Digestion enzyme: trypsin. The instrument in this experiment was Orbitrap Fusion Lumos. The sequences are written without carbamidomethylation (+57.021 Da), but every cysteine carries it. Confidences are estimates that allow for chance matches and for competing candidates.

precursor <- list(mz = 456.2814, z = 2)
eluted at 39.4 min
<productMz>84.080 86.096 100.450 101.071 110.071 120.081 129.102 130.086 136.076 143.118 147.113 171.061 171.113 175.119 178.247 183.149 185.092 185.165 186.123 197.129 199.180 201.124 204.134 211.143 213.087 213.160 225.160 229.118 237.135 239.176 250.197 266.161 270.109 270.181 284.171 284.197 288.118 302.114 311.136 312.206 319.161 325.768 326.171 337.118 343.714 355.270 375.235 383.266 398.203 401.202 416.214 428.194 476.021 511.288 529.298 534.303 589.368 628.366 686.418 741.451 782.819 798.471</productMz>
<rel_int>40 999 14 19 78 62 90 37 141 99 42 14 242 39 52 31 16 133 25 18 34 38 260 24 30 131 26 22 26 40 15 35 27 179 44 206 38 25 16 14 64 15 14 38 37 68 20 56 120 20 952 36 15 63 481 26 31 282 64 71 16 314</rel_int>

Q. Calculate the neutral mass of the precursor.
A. By the relation M = (m/z − 1.00728) × 2, M is 910.548 Da.

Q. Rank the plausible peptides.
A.
* LGLVLPDGK - near certain

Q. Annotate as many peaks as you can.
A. 147.113 (y1); 204.134 (y2); 319.161 (y3); 416.214 (y4); 529.298 (y5); 628.366 (y6); 741.451 (y7); 798.471 (y8); 171.113 (b2); 284.197 (b3); 383.266 (b4); 129.102 (y1-H2O); 130.086 (y1-NH3); 186.123 (y2-H2O); 398.203 (y4-H2O); 511.288 (y5-H2O); 143.118 (a2); 355.270 (a4); 183.149 (internal LP-CO); 185.092 (internal PD-CO); 185.165 (internal LV-CO); 211.143 (internal LP); 213.087 (internal PD); 213.160 (internal LV); 270.109 (internal PDG); 270.181 (internal GLV); 326.171 (internal LPD); 84.080 (immonium K-NH3); 86.096 (immonium L/I)

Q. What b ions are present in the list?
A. b2, b3 and b4.